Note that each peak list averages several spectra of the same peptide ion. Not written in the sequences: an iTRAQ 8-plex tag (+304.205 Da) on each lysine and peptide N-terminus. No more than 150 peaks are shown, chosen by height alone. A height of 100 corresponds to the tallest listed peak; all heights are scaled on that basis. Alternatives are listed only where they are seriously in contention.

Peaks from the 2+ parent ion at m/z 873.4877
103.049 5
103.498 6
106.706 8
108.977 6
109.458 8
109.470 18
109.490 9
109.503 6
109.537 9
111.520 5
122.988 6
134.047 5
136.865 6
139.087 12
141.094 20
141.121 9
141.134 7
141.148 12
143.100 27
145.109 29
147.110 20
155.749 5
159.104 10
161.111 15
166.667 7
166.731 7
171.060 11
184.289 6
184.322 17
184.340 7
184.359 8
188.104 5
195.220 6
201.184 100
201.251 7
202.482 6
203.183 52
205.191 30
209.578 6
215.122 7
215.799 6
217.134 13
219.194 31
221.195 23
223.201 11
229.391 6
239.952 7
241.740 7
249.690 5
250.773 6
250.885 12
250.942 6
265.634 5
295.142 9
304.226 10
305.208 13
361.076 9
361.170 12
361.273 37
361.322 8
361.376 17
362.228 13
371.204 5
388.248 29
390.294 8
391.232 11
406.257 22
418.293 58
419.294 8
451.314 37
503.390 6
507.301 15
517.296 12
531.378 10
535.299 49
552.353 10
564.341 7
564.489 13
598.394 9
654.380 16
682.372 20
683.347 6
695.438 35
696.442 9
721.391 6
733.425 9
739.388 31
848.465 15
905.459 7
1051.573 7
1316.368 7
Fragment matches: 451.31 y_1 +K, 598.39 y_2 +F, 695.44 y_3 +P, 406.26 b_1 +T, 535.30 b_2 +E, 682.37 b_3 +F, 739.39 b_4 +G, 517.30 b_2-H2O, 721.39 b_4-H2O, 905.46 b_6-H2O, 507.30 a_2, 654.38 a_3, 305.21 whole tag, 696.44 y_3 isotope
Top candidate: TEFGPSQPFK [0.99]
Mods: only the fixed ones | Theoretical neutral mass: 1744.9609 Da | Share of listed intensity explained: 22% | Bonds covered: 7 of 9 | Order taken from the database: P5-Q7

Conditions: Sample source (organism): Arabidopsis thaliana. Precursors were fragmented using HCD.